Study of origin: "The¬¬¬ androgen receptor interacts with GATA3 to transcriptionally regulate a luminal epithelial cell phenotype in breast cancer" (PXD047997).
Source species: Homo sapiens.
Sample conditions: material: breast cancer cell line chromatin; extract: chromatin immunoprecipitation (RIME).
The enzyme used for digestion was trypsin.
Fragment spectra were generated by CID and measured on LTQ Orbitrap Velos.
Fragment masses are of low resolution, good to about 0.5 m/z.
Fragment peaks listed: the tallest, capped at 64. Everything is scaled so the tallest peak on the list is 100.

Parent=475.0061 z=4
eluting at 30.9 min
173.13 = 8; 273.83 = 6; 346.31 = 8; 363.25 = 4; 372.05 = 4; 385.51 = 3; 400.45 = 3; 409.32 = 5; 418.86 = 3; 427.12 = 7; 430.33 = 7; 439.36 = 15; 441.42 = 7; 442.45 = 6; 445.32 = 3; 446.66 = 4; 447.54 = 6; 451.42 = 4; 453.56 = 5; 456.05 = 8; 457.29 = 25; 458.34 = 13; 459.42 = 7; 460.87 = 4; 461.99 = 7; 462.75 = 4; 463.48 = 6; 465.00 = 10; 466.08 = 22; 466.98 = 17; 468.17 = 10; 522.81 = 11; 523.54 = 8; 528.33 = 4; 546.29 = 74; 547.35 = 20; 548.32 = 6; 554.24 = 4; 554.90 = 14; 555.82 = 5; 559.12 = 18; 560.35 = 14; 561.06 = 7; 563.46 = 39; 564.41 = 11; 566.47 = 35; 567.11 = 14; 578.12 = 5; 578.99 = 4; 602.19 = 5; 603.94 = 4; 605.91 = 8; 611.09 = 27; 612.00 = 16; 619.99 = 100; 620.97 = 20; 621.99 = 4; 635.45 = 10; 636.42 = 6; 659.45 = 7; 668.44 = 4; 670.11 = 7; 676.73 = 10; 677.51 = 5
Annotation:
  173.13 a2
  563.46 y10++ or b10++
  566.47 y15+++
  619.99 y11++
  659.45 b6
Candidate peptides:
1. SLQ(+0.98)Q(+0.98)TVLSHEPSVKSVR [probable]
Modified residues: deamidation on Q3 and deamidation on Q4
Molecular formula: C81H137N23O29
Calculated mass: 1895.9953 Da
Error: +0.0 ppm
Intensity explained: 25%
Protein: Nesprin-1 (SYNE1, Q8NF91)
Protein positions: 3861-3877
Precursor neutral mass: 1895.995 Da
Order taken from the database: S1-L2, Q3-V6, L7-R17